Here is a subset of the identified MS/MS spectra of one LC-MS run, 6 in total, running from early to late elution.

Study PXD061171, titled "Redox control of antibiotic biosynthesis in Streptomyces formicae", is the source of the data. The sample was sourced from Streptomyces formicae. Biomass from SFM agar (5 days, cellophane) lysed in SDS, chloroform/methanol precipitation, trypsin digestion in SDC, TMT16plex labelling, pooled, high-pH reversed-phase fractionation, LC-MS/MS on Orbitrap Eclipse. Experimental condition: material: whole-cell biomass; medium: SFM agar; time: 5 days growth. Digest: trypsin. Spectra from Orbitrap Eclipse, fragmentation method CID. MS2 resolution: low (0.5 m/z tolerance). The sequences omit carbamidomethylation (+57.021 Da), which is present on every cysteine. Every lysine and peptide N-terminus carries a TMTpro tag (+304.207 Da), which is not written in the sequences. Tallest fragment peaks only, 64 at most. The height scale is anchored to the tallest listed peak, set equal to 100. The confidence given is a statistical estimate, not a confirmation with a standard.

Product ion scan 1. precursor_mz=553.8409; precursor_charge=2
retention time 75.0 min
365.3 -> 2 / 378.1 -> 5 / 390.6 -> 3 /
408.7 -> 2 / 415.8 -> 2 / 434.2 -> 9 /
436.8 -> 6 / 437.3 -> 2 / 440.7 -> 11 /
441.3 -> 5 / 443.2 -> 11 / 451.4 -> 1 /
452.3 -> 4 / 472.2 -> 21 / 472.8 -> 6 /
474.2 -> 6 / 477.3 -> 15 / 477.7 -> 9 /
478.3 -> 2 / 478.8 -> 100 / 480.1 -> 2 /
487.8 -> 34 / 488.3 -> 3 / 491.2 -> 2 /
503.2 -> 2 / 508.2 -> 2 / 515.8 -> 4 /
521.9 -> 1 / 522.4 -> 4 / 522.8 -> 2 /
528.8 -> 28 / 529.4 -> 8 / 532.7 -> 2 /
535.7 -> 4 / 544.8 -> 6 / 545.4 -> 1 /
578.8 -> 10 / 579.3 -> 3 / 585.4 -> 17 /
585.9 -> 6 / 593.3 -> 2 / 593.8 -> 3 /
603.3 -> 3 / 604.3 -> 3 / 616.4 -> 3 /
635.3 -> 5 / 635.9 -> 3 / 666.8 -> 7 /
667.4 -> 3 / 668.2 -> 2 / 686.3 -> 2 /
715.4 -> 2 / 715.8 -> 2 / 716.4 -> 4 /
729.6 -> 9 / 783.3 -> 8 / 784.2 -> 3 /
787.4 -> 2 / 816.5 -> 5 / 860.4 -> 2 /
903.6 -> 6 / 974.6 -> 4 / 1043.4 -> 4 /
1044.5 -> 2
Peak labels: y_4 = 378.1, y_5 +L = 491.2, b_3 +VVL = 616.4, b_4 +L = 729.6, b_5 +S = 816.5, b_6 +S = 903.6, b_7 +A = 974.6, y_5-NH3 = 474.2
Candidate sequences: {"VVLLSSAN": "90%"}
Monoisotopic mass: 1105.6668 Da
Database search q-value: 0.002
From protein: glycerophosphodiester phosphodiesterase (KY5_1352c, A0A291Q3N0)
Position in protein: 258-265
Observed mass: 1105.667 Da

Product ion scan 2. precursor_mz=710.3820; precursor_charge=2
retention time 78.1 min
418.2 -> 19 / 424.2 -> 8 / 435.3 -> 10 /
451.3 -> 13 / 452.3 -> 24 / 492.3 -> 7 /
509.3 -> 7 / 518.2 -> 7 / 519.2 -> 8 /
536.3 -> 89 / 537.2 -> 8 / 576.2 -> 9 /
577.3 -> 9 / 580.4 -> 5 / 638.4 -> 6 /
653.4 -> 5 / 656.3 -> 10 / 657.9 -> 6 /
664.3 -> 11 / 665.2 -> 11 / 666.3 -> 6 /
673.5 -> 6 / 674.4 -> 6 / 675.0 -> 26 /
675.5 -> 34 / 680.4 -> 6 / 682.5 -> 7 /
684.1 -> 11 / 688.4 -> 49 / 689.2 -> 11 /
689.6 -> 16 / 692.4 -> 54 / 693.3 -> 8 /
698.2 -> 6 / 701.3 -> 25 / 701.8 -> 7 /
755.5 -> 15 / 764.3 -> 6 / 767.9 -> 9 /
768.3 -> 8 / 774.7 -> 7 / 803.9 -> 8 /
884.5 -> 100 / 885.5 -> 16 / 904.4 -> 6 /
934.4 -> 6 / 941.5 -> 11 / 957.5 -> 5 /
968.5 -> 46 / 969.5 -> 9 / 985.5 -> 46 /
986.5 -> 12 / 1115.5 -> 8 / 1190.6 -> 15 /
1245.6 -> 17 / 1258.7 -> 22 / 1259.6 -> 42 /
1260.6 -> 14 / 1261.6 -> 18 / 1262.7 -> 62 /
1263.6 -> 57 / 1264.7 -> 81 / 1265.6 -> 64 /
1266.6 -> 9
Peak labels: y_3 +PYR = 435.3, y_4 +T = 536.3, y_5 +E = 665.2, y_6 +V = 764.3, y_8 +GF = 968.5, b_1 +F = 452.3, b_2 +G = 509.3, b_3 +F = 656.3, b_4 +V = 755.5, b_5 +E = 884.5, b_6 +T = 985.5, b_8 +PY = 1245.6, y_3-NH3 = 418.2, y_4-H2O = 518.2, y_4-NH3 = 519.2, b_2-NH3 = 492.3, b_3-H2O = 638.4, a_1 = 424.2, a_6 = 957.5, parent-H2O^2 = 701.3, y_4 iso1 = 537.2, y_5 iso1 = 666.3, b_5 iso1 = 885.5, y_8 iso1 = 969.5, b_6 iso1 = 986.5
Candidate sequences: {"FGFVETPYR": "99%"}
Monoisotopic mass: 1418.7519 Da
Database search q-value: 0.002
From protein: DNA-directed RNA polymerase subunit beta (rpoB, A0A291QE99)
Position in protein: 495-503
Observed mass: 1418.749 Da

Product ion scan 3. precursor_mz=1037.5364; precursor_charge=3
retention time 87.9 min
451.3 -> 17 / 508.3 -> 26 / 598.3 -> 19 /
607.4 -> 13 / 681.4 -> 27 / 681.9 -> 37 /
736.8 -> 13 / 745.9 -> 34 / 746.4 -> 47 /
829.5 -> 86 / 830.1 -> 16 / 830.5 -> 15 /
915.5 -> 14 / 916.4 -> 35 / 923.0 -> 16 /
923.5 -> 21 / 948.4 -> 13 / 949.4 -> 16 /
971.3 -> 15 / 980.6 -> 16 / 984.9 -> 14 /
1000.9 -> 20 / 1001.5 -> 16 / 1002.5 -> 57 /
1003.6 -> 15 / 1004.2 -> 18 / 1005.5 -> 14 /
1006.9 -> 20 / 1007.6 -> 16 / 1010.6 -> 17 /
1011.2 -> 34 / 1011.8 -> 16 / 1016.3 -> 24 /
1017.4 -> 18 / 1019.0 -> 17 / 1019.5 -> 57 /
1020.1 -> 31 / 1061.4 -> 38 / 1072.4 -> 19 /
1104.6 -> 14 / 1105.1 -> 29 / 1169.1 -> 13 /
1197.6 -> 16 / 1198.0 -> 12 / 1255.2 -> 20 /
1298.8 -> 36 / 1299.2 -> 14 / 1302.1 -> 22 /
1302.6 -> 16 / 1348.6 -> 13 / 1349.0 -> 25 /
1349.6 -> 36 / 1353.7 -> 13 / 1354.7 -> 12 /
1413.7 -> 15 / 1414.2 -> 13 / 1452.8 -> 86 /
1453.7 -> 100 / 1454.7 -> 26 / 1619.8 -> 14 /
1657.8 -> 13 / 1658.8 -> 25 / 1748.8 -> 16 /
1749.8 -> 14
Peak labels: y_1 +K = 451.3, y_2 +F = 598.3, y_5 +GSS = 829.5, y_7^2 +GE = 508.3, y_8 +G = 1072.4, y_13 = 1657.8, b_6 = 948.4, b_7 +I = 1061.4, b_9 +YE = 1353.7, b_10 +V = 1452.8, b_15^2 = 1019.5, b_15-H2O^2 = 1010.6, b_9 iso1 = 1354.7
Candidate sequences: {"ELSNAEIYEVPEVM[Oxidation]LGGEGSSFK at M+1": "90%"}
Monoisotopic mass: 3108.5822 Da
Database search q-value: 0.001
From protein: Uncharacterized protein (KY5_4213, A0A291QBZ8)
Position in protein: 514-536
Observed mass: 3109.587 Da (M+1 peak)

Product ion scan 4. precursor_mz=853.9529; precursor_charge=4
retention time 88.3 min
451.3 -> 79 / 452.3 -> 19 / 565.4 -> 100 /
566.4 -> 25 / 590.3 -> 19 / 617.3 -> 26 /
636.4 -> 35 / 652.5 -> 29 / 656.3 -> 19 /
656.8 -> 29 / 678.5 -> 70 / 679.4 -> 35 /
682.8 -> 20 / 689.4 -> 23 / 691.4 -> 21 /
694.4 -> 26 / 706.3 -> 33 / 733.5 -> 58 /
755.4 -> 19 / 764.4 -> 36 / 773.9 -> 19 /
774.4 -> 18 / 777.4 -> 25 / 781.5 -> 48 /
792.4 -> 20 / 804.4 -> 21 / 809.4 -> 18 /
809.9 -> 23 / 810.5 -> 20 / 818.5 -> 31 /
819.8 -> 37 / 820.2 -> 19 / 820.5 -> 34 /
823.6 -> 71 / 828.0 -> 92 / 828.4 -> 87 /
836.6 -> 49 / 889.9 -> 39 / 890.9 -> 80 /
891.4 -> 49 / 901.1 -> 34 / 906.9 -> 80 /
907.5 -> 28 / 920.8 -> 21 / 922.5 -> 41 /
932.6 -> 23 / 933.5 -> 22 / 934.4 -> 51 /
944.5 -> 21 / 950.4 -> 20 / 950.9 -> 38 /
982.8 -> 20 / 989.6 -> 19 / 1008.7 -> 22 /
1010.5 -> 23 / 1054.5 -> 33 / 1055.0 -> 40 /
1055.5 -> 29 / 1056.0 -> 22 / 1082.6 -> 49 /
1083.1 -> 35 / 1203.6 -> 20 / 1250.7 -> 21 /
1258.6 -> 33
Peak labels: y_1 +K = 451.3, y_2 +N = 565.4, y_3 +I = 678.5, y_16^2 = 1010.5, b_3 +ADV = 590.3, b_4 +T = 691.4, b_5 +L = 804.4, b_9 = 1250.7, b_16^2 = 934.4, b_18^2 +QI = 1055.0, b_19^2 +G = 1083.1, y_1 iso1 = 452.3, y_2 iso1 = 566.4, y_3 iso1 = 679.4
Candidate sequences: {"ADVTLESTEGSNDTAAQIGQVETLINK": "90%"}
Monoisotopic mass: 3411.7866 Da
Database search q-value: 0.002
From protein: Ribose ABC transporter, periplasmic ribose-binding protein RbsB (KY5_6928, A0A291QKB2)
Position in protein: 81-107
Observed mass: 3411.782 Da

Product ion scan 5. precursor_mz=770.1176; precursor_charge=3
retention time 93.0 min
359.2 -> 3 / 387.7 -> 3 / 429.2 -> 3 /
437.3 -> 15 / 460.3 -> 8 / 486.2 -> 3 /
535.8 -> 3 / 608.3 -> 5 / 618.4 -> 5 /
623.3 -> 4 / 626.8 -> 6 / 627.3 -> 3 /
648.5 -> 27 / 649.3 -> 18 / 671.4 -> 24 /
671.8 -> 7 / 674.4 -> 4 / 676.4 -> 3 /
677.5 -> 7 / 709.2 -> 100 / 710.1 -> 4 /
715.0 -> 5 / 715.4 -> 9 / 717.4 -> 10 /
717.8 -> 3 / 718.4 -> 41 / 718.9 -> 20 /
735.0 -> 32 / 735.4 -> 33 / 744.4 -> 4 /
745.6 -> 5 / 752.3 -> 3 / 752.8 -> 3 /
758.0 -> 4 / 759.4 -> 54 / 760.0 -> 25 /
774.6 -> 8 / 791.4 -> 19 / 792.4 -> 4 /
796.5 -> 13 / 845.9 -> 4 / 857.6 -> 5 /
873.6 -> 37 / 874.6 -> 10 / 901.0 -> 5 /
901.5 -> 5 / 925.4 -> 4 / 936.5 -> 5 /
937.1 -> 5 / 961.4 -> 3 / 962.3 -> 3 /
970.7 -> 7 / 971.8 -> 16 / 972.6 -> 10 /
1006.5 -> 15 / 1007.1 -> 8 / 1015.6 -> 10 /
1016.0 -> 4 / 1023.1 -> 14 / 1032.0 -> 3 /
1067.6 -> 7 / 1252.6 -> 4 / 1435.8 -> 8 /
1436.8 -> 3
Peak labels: y_4 = 437.3, y_8 = 791.4, y_11 +PDK = 1435.8, y_11^2 = 718.4, y_13^2 +GV = 796.5, y_14^2 +V = 845.9, b_3 +ITV = 618.4, b_4 +V = 717.4, b_5 +G = 774.6, b_6 +V = 873.6, b_7 +P = 970.7, b_9^2 +DK = 759.4, b_12^2 +PGE = 901.0, b_13^2 +A = 936.5, b_14^2 +A = 971.8, b_15^2 +S = 1015.6, y_7-H2O = 676.4, b_15-H2O^2 = 1006.5, y_8 iso1 = 792.4, b_6 iso1 = 874.6, y_11 iso1 = 1436.8
Candidate sequences: {"ITVVGVPDKPGEAASIF": "99%"}
Monoisotopic mass: 2307.3335 Da
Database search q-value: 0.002
From protein: Aspartokinase (KY5_4287, A0A291QCX7)
Position in protein: 268-284
Observed mass: 2307.331 Da

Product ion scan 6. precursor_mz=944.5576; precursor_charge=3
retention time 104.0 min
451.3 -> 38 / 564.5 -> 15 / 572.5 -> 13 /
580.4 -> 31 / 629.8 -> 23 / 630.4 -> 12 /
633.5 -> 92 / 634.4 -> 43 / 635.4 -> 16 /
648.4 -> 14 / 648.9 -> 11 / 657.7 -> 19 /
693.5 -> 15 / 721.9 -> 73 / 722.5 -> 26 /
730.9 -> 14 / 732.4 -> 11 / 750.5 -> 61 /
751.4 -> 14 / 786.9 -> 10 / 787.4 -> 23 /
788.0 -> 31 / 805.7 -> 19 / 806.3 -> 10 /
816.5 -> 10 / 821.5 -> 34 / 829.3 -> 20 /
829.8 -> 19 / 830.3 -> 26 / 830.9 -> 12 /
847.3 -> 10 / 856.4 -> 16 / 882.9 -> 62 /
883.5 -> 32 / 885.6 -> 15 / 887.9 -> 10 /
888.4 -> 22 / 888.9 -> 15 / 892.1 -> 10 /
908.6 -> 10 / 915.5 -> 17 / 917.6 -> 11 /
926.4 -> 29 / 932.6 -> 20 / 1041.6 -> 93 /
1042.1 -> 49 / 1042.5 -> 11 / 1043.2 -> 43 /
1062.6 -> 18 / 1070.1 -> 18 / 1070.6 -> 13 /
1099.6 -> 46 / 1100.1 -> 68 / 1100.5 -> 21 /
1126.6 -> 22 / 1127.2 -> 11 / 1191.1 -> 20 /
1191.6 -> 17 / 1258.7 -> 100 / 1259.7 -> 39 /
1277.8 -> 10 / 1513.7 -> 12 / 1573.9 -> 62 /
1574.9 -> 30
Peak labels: y_1 +K = 451.3, y_2 +E = 580.4, y_3 +L = 693.5, y_4 +G = 750.5, y_5 +A = 821.5, y_7 +LQ = 1062.6, y_9 +PV = 1258.7, y_9^2 = 629.8, b_5 = 816.5, b_6 +V = 915.5, b_11^2 = 730.9, b_12 +L = 1573.9, b_12^2 = 787.4, b_14^2 +PV = 885.6, b_17^2 +LQA = 1041.6, b_18^2 +G = 1070.1, b_19^2 +L = 1126.6, b_20^2 +E = 1191.1, y_4-H2O = 732.4, b_11-H2O^2 = 721.9, y_4 iso1 = 751.4, y_9 iso1 = 1259.7, b_12 iso1 = 1574.9
Candidate sequences: {"STLPIVLDSTELPVLQAGLEK": "90%"}
Monoisotopic mass: 2830.6553 Da
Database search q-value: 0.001
From protein: Methionine synthase (KY5_1460c, A0A291Q4M2)
Position in protein: 433-453
Observed mass: 2830.651 Da